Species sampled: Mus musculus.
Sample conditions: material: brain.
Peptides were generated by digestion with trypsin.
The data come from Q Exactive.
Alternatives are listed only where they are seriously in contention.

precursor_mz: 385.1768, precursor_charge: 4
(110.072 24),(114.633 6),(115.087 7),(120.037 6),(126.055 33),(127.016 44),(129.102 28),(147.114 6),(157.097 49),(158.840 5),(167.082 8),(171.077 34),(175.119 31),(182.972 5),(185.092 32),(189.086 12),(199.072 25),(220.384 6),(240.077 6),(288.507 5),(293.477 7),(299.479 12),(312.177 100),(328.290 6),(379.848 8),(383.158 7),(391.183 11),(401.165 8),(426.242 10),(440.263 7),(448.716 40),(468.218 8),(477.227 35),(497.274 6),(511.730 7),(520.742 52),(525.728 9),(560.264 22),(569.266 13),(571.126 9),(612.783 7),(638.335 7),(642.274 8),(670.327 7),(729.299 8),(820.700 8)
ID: ESPSPSGPEDKN[Deamidated]HR, 0.95
Modifications: deamidation on N12 | Chemical formula: C62H96N20O26 | Precursor error: -1.5 ppm | Share of listed intensity explained: 65% | Bond coverage: 8 of 13 | Source protein: MAP7 domain-containing protein 1 (Map7d1, A2AJI0) | Protein positions: 516-529 | Precursor neutral mass: 1536.678 Da
Peak assignments:
(110.072 24) "Imm-H",(114.633 6) "?",(115.087 7) "?",(120.037 6) "?",(126.055 33) "?",(127.016 44) "?",(129.102 28) "?",(147.114 6) "?",(157.097 49) "internal-SP-CO",(158.840 5) "?",(167.082 8) "internal-SP-H2O",(171.077 34) "?",(175.119 31) "y1",(182.972 5) "?",(185.092 32) "internal-SP",(189.086 12) "a2",(199.072 25) "b2-H2O",(220.384 6) "?",(240.077 6) "?",(288.507 5) "?",(293.477 7) "?",(299.479 12) "y7+++",(312.177 100) "y2",(328.290 6) "?",(379.848 8) "y10+++",(383.158 7) "b4-H2O",(391.183 11) "y6-H2O++",(401.165 8) "b4",(426.242 10) "?",(440.263 7) "?",(448.716 40) "y7++",(468.218 8) "y8-H2O++",(477.227 35) "y8++",(497.274 6) "?",(511.730 7) "?",(520.742 52) "y9++",(525.728 9) "?",(560.264 22) "y10-H2O++",(569.266 13) "y10++",(571.126 9) "?",(612.783 7) "y11++",(638.335 7) "?",(642.274 8) "b7",(670.327 7) "y5",(729.299 8) "?",(820.700 8) "?"